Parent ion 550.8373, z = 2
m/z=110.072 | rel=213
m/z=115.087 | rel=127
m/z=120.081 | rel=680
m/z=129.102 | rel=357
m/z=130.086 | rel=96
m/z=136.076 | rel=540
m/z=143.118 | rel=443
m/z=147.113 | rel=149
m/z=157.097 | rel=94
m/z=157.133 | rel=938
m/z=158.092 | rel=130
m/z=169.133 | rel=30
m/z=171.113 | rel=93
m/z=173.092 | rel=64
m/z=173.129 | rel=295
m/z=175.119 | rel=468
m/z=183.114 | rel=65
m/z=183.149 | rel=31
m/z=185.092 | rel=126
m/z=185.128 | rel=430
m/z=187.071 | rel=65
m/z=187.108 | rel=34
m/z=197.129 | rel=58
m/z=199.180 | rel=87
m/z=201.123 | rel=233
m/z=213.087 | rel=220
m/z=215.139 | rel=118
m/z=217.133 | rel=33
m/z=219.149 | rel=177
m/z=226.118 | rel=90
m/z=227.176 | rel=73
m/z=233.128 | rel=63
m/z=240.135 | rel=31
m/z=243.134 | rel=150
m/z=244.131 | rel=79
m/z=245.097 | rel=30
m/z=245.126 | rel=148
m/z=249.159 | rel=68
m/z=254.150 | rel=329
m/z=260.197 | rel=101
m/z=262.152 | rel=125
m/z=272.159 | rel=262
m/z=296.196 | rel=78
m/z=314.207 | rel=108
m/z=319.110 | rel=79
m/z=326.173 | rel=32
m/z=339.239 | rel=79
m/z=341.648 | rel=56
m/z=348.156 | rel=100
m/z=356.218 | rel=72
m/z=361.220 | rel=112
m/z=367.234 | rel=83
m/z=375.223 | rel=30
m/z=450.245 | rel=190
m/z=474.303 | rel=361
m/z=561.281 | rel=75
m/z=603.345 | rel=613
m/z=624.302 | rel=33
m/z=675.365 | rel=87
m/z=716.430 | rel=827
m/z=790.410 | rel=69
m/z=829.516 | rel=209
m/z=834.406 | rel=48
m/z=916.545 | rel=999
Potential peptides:
#1 ALSLLELVSR 0.99
Modified residues: none
Molecular formula: C49H89N13O15
Precursor error: -0.1 ppm
Intensity explained: 60%
Bonds covered: 8 of 9
Assigned peaks:
mz,ion
175.119,y1 +R
262.152,y2 +S
361.220,y3 +V
474.303,y4 +L
603.345,y5 +E
716.430,y6 +L
829.516,y7 +L
916.545,y8 +S
185.128,b2 +AL
272.159,b3 +S
158.092,y1-NH3
245.126,y2-NH3
254.150,b3-H2O
367.234,b4-H2O
157.133,a2
173.129,internal LS-CO
183.114,internal LS-H2O
187.108,internal VS
199.180,internal LL-CO
201.123,internal LS
215.139,internal LE-CO
227.176,internal LL
243.134,internal LE
296.196,internal LSL-H2O
314.207,internal LSL
356.218,internal LLE

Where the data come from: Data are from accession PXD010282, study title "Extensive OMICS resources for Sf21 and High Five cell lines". The study covers Spodoptera frugiperda and Trichoplusia ni. Enzymatic digestion was performed using trypsin. Fragment m/z values are singly charged equivalents where a charge could be assigned, and as recorded otherwise.